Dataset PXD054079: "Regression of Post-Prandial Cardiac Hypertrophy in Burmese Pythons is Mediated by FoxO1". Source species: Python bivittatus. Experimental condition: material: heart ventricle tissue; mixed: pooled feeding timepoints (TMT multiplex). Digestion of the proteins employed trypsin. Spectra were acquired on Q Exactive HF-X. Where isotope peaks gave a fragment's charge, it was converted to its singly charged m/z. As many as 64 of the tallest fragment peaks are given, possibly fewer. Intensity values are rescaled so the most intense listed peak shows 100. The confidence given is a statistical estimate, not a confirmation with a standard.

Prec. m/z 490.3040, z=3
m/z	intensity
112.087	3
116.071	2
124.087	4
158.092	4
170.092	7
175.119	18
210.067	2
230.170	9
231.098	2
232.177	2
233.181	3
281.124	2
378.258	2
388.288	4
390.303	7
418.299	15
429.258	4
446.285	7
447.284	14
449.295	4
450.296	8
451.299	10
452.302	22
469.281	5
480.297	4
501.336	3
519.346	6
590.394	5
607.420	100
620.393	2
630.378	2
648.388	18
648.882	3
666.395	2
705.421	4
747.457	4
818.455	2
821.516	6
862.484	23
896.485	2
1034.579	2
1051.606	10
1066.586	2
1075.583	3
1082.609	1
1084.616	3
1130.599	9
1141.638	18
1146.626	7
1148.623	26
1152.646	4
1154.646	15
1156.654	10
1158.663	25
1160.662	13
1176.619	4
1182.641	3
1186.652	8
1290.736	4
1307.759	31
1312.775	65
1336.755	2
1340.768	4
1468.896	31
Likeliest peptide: [TMTpro]-ITEVDK[TMTpro]R [99%]
Formula: C52[13C]14H115N13[15N]4O19
Precursor mass error: -0.3 ppm
Explained intensity: 41%
Cleavages seen: 6 of 6
Source protein: Titin (TTN, A0A9F5I8Y1)
Taxon: Python bivittatus
Order taken from the database: none
Fragment ions: [(175.119, "y1"), (607.420, "y2"), (821.516, "y4"), (1051.606, "y6"), (418.299, "b1"), (519.346, "b2"), (648.388, "b3"), (747.457, "b4"), (862.484, "b5"), (158.092, "y1-NH3"), (590.394, "y2-NH3"), (705.421, "y3-NH3"), (1034.579, "y6-NH3"), (501.336, "b2-H2O"), (630.378, "b3-H2O"), (390.303, "a1"), (620.393, "a3"), (1468.896, "p"), (112.087, "imm(R-NH3)")]